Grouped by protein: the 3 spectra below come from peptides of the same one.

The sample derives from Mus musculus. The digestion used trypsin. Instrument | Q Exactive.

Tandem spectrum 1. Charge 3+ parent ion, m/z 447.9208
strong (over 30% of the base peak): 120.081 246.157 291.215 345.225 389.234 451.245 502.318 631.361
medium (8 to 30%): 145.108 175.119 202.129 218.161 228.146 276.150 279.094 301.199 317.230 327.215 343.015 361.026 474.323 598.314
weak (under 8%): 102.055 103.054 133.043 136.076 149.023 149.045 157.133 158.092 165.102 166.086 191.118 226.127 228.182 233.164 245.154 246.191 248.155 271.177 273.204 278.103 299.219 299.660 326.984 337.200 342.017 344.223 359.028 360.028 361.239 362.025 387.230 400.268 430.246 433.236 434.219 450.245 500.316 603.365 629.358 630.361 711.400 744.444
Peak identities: y1 at 291.215; y2 at 451.245; y2^2 at 226.127; y3 at 598.314; y3^2 at 299.660; y4 at 711.400; b1 at 276.150; b2 at 389.234; b3 at 502.318; b4 at 631.361; b5 at 744.444; y1-H2O at 273.204; y2-H2O at 433.236; y2-NH3 at 434.219; a1 at 248.155; a2 at 361.239; a3 at 474.323; a4 at 603.365; Imm-E at 102.055; Imm-F at 120.081; Imm-C(cam) at 133.043; whole tag at 145.108
Ranked matches: {"(+144.10)-MLLELFC(+57.02)K(+144.10)": 0.99}

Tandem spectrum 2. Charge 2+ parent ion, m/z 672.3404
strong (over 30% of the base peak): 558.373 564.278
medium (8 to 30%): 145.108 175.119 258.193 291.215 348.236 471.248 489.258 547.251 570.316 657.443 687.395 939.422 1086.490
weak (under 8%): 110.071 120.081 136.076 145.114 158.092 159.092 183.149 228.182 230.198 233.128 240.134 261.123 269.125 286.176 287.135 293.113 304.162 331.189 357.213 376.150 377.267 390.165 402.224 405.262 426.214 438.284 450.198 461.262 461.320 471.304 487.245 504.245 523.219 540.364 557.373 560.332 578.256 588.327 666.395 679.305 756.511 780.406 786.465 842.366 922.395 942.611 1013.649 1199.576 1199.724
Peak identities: y1 at 175.119; y2 at 304.162; y4 at 564.278; y5 at 679.305; y6 at 842.366; y7 at 939.422; y8 at 1086.490; b1 at 258.193; b2 at 405.262; b5 at 780.406; y1-NH3 at 158.092; y2-NH3 at 287.135; y3-NH3 at 450.198; y4-NH3 at 547.251; y7-NH3 at 922.395; a1 at 230.198; a2 at 377.267; int. PY-CO at 233.128; int. PY at 261.123; int. YE at 293.113; int. PYD at 376.150; int. PYE at 390.165; int. FPYD at 523.219; Imm-F at 120.081; Imm-Y at 136.076; whole tag at 145.108
Ranked matches: {"(+144.10)-LFPYDPYER": 0.99}

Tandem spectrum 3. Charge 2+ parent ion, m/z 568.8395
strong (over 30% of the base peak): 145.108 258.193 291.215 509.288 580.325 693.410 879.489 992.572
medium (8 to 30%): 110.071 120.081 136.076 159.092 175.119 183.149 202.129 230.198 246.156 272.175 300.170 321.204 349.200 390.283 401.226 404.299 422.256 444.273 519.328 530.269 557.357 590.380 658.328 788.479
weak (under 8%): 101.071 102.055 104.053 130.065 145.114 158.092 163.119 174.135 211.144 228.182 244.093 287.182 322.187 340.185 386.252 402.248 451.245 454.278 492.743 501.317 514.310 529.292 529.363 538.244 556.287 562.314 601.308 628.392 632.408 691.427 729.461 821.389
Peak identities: y1 at 291.215; y2 at 422.256; y3 at 509.288; y4 at 580.325; y5 at 693.410; y6 at 879.489; b1 at 258.193; b2 at 444.273; b3 at 557.357; b4 at 628.392; y4-H2O at 562.314; a1 at 230.198; a3 at 529.363; int. WI-CO at 272.175; int. WI at 300.170; Imm-M at 104.053; Imm-W at 159.092; whole tag at 145.108
Ranked matches: {"(+144.10)-LWIASMK(+144.10)": 0.99}

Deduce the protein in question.
Glutathione S-transferase omega-2 (Gsto2, Q8K2Q2).

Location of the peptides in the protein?
LFPYDPYER (102-110), MLLELFCK (115-122), LWIASMK (202-208).

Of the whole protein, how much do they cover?
In residues: 24 of 248, or 10%.